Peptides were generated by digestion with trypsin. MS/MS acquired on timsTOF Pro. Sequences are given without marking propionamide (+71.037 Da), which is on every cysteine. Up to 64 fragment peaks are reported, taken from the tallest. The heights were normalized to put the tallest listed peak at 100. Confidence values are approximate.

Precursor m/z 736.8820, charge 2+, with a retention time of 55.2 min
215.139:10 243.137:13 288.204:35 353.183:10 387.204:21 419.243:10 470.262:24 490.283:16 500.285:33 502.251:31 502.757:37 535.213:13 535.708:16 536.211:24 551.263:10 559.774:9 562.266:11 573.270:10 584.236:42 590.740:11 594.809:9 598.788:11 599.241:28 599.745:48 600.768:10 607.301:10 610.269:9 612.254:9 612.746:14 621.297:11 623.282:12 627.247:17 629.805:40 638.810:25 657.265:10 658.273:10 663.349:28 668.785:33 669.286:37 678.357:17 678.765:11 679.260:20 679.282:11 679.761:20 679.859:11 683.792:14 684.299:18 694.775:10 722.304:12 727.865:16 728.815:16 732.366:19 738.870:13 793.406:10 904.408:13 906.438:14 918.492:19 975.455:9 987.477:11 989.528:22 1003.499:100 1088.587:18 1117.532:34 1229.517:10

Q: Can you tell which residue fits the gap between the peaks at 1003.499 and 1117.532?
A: A residue mass of 114.043, that of asparagine (N), matches the observed gap of 114.033.

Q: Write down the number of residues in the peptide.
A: The peptide is 13 residues long.

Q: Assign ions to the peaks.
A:
* 288.20 = y2 +LR
* 419.24 = y3 +M
* 490.28 = y4 +A
* 678.36 = y6 +ST
* 906.44 = y8 +NN
* 1003.50 = y9 +P
* 502.25 = y9^2
* 1117.53 = y10 +N
* 243.14 = b2 +LE
* 470.26 = b4 +LN
* 607.30 = y11-17^2
* 663.35 = b6-18
* 215.14 = a2
* 727.87 = p-18^2
* 502.76 = y9^2 M+1

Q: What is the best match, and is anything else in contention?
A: LELNPNNSTAMLR [almost certain]

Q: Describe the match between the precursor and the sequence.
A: Calc. m/z 736.8799, error +2.8 ppm.

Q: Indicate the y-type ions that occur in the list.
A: y2, y3, y4, y6, y8, y9 and y10.

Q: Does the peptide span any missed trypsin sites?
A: Missed sites: 0.

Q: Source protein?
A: Protein SGT1 homolog (SUGT1, Q9Y2Z0), residues 72 to 84.